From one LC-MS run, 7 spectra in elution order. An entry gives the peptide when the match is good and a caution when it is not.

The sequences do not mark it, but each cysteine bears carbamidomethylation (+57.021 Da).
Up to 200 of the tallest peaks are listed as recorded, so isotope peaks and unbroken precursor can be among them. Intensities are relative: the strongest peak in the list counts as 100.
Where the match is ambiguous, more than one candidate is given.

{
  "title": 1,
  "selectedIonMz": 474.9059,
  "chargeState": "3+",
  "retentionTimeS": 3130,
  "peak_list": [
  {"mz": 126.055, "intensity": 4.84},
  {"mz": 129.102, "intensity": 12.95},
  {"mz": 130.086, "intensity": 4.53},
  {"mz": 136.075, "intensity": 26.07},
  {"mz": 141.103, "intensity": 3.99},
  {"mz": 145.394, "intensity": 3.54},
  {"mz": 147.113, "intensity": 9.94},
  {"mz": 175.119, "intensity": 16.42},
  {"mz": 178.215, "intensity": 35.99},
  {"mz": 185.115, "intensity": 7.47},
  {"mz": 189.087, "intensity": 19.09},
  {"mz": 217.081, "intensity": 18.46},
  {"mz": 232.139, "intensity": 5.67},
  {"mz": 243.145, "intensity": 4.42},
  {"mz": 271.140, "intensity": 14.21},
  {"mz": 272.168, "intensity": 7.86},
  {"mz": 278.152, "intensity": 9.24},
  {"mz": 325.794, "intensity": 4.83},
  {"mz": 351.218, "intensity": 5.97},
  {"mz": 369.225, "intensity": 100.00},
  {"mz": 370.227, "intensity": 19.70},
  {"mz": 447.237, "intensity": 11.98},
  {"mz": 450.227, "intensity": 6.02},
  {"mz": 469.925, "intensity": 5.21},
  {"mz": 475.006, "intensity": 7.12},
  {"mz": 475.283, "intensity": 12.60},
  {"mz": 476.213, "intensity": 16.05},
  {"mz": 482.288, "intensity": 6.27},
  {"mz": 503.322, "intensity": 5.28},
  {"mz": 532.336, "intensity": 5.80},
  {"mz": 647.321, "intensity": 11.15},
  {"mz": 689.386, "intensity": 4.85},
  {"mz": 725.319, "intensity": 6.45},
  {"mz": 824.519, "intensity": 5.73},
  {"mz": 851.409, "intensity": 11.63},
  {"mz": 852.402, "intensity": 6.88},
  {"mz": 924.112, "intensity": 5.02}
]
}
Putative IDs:
1. SEIK[+114.0429]GFYDPPR (near certain, 99%)
From protein: Heterogeneous nuclear ribonucleoprotein H3 (HNRNPH3, P31942)
Fragment matches: {"136.075": "Imm-Y", "175.119": "y1", "185.115": "y3²⁺", "189.087": "a2", "217.081": "b2", "272.168": "y2", "369.225": "y3", "370.227": "y3 iso1", "447.237": "K[+114.0429]GF internal", "647.321": "y5", "851.409": "y7"}

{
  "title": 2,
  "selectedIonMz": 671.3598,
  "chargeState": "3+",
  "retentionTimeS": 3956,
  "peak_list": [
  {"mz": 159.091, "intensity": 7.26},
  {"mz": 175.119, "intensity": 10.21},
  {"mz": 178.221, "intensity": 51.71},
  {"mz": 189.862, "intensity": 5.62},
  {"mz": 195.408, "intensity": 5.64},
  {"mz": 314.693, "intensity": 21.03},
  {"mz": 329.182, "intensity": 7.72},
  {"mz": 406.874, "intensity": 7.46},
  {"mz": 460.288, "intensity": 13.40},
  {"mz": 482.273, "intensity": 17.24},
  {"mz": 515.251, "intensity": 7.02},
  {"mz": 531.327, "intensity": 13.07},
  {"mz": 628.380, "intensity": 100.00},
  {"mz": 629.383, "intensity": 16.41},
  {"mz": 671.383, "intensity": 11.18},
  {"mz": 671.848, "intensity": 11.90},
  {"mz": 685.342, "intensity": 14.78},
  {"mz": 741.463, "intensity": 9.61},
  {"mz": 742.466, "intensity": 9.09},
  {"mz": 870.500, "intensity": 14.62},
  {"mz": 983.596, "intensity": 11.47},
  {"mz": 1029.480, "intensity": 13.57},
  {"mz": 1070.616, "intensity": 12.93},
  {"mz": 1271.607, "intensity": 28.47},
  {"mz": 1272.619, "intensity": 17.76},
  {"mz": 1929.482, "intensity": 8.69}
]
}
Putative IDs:
1. KAEPMQWASLELPAAK[+114.0429]K (near certain, 98%)
From protein: Cysteine and histidine-rich domain-containing protein 1 (CHORDC1, Q9UHD1)
Fragment matches: {"159.091": "Imm-W", "314.693": "y5²⁺", "329.182": "b3", "460.288": "y3", "482.273": "PAAK[+114.0429] internal", "515.251": "b9²⁺", "531.327": "y4", "628.380": "y5", "629.383": "y5 iso1", "685.342": "b6", "741.463": "y6", "742.466": "y6 iso1", "870.500": "y7", "983.596": "y8", "1029.480": "b9", "1070.616": "y9", "1271.607": "b11", "1272.619": "b11 iso1"}

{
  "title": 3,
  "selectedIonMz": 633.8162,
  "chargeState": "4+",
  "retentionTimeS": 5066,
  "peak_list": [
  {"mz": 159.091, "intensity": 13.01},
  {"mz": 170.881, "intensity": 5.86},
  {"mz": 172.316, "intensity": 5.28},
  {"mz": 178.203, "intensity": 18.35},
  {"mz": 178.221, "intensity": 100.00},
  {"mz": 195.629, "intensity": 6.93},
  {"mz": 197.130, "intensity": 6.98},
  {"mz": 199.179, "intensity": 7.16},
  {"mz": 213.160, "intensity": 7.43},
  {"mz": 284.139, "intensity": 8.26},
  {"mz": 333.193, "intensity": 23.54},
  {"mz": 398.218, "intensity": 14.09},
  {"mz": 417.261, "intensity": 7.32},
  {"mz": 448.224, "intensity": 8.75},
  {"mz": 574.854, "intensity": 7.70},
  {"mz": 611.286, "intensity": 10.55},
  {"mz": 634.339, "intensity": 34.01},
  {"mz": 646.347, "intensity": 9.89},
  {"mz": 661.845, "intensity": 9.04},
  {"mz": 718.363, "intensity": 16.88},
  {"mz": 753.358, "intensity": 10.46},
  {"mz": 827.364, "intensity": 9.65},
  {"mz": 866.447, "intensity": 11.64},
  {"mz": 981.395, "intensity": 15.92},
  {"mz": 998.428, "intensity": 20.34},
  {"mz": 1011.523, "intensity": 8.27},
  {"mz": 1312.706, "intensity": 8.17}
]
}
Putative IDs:
1. LFHPEELK[+114.0429]DVIVGNTDYDWK (very likely, 90%)
From protein: E3 ISG15--protein ligase HERC5 (HERC5, Q9UII4)
Fragment matches: {"159.091": "Imm-W", "333.193": "y2", "398.218": "b3", "448.224": "y3", "611.286": "y4", "661.845": "b10²⁺", "753.358": "b6", "827.364": "y6", "866.447": "b7", "981.395": "y8-NH3", "998.428": "y8"}

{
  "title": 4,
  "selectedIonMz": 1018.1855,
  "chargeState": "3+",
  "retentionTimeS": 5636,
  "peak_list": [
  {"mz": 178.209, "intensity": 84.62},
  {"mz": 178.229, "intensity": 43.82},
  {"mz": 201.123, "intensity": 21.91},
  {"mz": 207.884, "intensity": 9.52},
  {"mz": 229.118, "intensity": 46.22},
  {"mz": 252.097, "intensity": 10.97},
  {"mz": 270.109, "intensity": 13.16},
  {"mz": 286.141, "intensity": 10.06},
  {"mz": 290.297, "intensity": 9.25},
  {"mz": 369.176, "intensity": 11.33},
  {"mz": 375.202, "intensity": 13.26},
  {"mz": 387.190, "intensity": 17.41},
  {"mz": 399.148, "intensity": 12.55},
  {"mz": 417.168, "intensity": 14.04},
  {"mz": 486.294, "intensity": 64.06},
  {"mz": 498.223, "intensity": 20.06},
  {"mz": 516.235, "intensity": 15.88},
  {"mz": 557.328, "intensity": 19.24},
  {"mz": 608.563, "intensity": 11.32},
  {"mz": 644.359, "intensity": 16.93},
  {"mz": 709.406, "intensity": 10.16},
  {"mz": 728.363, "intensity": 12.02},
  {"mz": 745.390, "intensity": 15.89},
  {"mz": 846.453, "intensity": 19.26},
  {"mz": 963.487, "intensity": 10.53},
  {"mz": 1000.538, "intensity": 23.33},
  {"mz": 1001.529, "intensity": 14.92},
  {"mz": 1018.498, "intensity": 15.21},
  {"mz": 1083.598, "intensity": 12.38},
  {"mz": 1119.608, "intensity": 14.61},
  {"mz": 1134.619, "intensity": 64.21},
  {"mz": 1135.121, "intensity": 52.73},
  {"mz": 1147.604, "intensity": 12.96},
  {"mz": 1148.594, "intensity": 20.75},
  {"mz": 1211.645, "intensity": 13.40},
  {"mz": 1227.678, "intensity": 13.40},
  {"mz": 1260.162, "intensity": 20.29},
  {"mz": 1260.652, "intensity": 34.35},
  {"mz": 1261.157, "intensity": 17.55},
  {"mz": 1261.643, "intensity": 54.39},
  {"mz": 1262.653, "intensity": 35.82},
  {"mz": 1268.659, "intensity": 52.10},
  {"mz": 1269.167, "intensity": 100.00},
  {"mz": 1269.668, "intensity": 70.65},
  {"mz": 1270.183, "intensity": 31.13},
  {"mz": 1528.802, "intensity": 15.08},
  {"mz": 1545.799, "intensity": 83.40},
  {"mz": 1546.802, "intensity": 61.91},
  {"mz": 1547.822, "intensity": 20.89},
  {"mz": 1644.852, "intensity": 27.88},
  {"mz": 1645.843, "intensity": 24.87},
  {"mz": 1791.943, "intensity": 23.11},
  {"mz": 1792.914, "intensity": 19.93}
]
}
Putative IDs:
1. [+42.0106]-MAAGSAPMQLHLRATIRM[+15.9949]K[+114.0429]DGLCVPR (toss-up, 50%)
2. [+42.0106]-M[+15.9949]AAGSAPMQLHLRATIRMK[+114.0429]DGLCVPR (long shot, 5%)
Fragment matches (top candidate): {"644.359": "y5", "846.453": "b16²⁺", "1083.598": "y17²⁺", "1147.604": "y18²⁺", "1261.643": "b22²⁺"}

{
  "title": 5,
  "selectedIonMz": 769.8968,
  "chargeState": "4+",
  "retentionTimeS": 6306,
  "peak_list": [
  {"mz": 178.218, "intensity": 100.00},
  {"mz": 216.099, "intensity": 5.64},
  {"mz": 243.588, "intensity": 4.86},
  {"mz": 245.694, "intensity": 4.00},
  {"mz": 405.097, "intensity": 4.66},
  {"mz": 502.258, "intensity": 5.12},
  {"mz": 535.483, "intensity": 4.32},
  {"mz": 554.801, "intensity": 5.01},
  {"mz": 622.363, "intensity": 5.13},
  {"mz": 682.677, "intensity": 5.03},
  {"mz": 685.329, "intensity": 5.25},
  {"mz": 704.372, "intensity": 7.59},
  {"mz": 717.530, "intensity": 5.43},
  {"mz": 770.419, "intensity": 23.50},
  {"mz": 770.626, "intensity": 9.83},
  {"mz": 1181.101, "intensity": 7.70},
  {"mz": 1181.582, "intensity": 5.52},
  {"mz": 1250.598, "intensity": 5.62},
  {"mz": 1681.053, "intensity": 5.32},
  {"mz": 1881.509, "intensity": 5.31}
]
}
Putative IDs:
1. ASFITPVPGGVGPMTVAMLMQSTVESAK[+114.0429]R (toss-up, 60%)
Fragment matches: {"502.258": "b5-H2O", "704.372": "y5", "1181.101": "y22²⁺", "1250.598": "y10"}

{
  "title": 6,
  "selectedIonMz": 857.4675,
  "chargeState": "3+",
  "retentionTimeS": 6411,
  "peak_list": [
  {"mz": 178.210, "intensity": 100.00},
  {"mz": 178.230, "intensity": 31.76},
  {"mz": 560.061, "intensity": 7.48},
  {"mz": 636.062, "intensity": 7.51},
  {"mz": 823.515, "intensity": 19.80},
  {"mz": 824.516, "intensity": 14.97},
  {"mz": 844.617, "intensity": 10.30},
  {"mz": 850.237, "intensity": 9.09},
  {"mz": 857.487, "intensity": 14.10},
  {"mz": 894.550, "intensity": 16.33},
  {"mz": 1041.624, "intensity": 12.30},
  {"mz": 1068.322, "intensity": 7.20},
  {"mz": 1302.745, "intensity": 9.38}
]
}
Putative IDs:
1. GLPFQANAQDIINFFAPLK[+114.0429]PVR (toss-up, 60%)
Fragment matches: {"823.515": "y6", "824.516": "y6 iso1", "894.550": "y7", "1041.624": "y8", "1302.745": "y10"}

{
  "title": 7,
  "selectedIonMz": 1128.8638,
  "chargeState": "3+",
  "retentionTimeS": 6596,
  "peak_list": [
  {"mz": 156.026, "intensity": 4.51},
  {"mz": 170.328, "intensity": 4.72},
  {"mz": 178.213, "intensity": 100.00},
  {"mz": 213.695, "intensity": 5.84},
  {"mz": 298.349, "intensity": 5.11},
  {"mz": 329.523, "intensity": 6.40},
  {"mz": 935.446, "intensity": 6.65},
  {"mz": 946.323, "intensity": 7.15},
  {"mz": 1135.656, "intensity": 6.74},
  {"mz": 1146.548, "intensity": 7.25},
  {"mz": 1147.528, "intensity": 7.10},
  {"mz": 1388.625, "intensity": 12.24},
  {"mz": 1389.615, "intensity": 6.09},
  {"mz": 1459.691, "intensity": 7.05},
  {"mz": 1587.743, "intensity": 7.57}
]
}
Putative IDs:
1. HSADVMSEMAQIAEALLQAGANPNMQDSK[+114.0429]GR (toss-up, 60%)
Fragment matches: {"935.446": "y7", "1146.548": "y9", "1388.625": "y12", "1459.691": "y13", "1587.743": "y14"}

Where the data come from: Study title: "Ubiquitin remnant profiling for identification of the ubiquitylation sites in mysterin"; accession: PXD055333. organism=Homo sapiens. The sample: strain: HEK293T; material: cells; genotype: mysterin RING finger mutant (H4014N) overexpression; extract: K-ε-GG ubiquitin remnant peptide enrichment. enzyme=trypsin. Instrument: Orbitrap Fusion Lumos (fragmentation by HCD).